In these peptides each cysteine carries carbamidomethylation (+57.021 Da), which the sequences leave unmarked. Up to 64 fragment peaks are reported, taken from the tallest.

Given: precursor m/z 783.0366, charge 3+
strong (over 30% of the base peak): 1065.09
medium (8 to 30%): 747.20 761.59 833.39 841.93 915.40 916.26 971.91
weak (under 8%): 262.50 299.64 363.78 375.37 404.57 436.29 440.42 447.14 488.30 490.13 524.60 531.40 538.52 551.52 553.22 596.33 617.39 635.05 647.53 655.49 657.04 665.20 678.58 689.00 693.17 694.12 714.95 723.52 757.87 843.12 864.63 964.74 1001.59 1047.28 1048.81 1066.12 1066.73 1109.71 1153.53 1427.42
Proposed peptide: AM(ox)WLFYEHPESDFFGAKQK, probability 90%
Chemical formula: C111H151N25O30S
Theoretical neutral mass: 2346.0779 Da
Share of listed intensity explained: 65%
Bonds covered: 6 of 18
Organism: Trichococcus patagoniensis
Neutral mass: 2346.088 Da
Order not shown by the fragments: A1-M2, Y6-D12, G15-K19
Peaks accounted for: 531.40 y5 | 665.20 b5 | 761.59 b12 2+ | 833.39 y14-NH3 2+ or y14-H2O 2+ | 841.93 y14 2+ | 915.40 y15 2+ | 971.91 y16 2+ | 1065.09 y17 2+

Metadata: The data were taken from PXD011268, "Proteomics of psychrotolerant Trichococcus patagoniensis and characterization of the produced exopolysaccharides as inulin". Organism(s): Trichococcus patagoniensis. Digest: trypsin. Spectra were recorded on LTQ Orbitrap using CID fragmentation. Expect fragment mass errors of up to 0.5 m/z.